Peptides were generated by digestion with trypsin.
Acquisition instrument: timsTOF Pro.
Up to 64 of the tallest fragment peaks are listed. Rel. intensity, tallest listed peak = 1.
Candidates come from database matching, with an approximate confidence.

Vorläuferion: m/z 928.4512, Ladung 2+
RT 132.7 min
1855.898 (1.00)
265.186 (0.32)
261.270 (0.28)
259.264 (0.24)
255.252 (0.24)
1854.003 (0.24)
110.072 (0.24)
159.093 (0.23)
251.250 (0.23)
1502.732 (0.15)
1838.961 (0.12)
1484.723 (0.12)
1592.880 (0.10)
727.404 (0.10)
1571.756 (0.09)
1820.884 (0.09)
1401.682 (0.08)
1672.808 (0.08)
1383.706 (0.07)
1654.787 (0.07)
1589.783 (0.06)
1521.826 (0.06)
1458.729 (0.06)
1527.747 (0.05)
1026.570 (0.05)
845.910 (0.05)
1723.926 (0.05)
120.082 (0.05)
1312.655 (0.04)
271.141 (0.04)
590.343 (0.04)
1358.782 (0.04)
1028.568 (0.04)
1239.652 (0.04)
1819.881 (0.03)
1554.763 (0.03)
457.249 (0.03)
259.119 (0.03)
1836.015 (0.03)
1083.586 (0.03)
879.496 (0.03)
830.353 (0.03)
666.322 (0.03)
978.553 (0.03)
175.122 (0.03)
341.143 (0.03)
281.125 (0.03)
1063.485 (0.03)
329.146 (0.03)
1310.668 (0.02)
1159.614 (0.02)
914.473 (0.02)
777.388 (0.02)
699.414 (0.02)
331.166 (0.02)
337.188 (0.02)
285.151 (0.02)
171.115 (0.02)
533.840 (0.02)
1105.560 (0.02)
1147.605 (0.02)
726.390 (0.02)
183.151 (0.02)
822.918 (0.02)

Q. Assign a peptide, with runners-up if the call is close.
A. [TMTpro]-DVAHWLGC[Carbamidomethyl]SATSTF
Match probability: 99%

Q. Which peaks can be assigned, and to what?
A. 110.072 immonium H | 120.082 immonium F | 159.093 immonium W | 590.343 b3 | 727.404 b4 | 845.910 b13++ | 1026.570 b6 | 1083.586 b7 | 1401.682 b10 | 1484.723 b11-H2O | 1502.732 b11 | 1571.756 b12-H2O | 1672.808 b13-H2O | 1855.898 prec

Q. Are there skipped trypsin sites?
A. No missed cleavages.

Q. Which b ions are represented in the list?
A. b3, b4, b6, b7, b10, b11 and b13.

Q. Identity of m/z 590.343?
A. That peak, m/z 590.343, is b3: the first 3 residues (DVA), charge 1+.

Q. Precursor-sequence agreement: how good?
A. Referenced to the computed m/z of 928.4520, the error is -0.9 ppm.